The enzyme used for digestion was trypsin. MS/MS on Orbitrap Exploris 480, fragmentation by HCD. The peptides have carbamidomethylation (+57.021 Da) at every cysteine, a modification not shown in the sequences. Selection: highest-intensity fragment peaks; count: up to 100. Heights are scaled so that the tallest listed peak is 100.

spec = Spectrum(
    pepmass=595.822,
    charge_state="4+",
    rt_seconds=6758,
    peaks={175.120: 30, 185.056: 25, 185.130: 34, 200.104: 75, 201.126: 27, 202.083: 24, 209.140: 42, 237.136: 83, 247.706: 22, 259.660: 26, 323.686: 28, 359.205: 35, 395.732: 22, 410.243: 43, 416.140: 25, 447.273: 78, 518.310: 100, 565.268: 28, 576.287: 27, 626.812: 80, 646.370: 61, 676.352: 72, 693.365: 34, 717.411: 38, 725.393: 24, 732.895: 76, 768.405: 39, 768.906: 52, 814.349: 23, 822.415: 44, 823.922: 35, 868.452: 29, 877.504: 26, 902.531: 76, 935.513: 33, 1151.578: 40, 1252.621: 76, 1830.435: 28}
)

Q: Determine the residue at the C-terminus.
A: Arginine, R.

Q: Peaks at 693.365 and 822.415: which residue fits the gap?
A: Gap of 129.050 observed, consistent with residue mass 129.043 for glutamate (E).

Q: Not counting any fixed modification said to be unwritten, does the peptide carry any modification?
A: No modification to report.

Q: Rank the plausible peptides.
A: HVPLAQAQALVTSELEKFQDR
Confidence in the match: very high, 99%

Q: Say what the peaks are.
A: 175.120 y1; 185.130 int(LA); 200.104 int(AQ); 201.126 int(VT); 209.140 a2; 237.136 b2; 259.660 b5++; 323.686 b6++; 359.205 b7++; 410.243 int(PLAQ); 447.273 b4; 518.310 b5; 565.268 y4; 576.287 y9++; 626.812 y10++; 646.370 b6; 676.352 y11++; 693.365 y5; 717.411 b7; 732.895 y12++; 768.405 y13++; 768.906 y13++ 13C; 822.415 y6; 823.922 y14-NH3++; 935.513 y7; 1151.578 y9; 1252.621 y10

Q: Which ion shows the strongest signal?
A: For m/z 518.310, the assignment is b5: the first 5 residues (HVPLA), charge 1+.

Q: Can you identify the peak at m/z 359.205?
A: The identity of the m/z 359.205 peak is b7++: the first 7 residues (HVPLAQA), charge 2+.

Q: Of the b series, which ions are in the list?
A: b2, b4, b5, b6 and b7.